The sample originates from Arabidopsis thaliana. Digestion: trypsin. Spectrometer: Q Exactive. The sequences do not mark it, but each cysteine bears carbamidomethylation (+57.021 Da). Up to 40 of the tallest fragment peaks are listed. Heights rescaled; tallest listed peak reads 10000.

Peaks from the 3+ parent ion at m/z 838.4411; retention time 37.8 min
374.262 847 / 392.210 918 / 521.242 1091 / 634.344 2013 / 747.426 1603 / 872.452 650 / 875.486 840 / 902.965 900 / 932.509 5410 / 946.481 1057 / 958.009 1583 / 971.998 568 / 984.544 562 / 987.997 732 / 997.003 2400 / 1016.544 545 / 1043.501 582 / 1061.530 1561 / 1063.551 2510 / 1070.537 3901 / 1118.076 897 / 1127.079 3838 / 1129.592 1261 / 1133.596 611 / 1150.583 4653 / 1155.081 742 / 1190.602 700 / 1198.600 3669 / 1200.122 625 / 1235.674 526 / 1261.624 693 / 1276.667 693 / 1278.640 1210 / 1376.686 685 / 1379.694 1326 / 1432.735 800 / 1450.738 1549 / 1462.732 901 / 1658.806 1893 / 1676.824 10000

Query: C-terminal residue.
Residue: lysine (K).

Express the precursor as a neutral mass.
The neutral mass is 2512.301 Da, from (m/z − 1.00728) × 3.

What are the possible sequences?
LFLFTSKPEATQSMGQILESSAK
How sure: 0.99
Also possible: -

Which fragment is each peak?
634.344 -> y(6) | 747.426 -> y(7) | 875.486 -> y(8) | 902.965 -> y(17)++ | 932.509 -> y(9) | 946.481 -> y(18)++ | 987.997 -> y(19)-H2O++ | 997.003 -> y(19)++ | 1063.551 -> y(10) | 1070.537 -> y(20)++ | 1118.076 -> y(21)-H2O++ | 1127.079 -> y(21)++ | 1150.583 -> y(11) | 1235.674 -> b(11) | 1261.624 -> y(12)-NH3 | 1278.640 -> y(12) | 1379.694 -> y(13) | 1658.806 -> y(16)-H2O | 1676.824 -> y(16)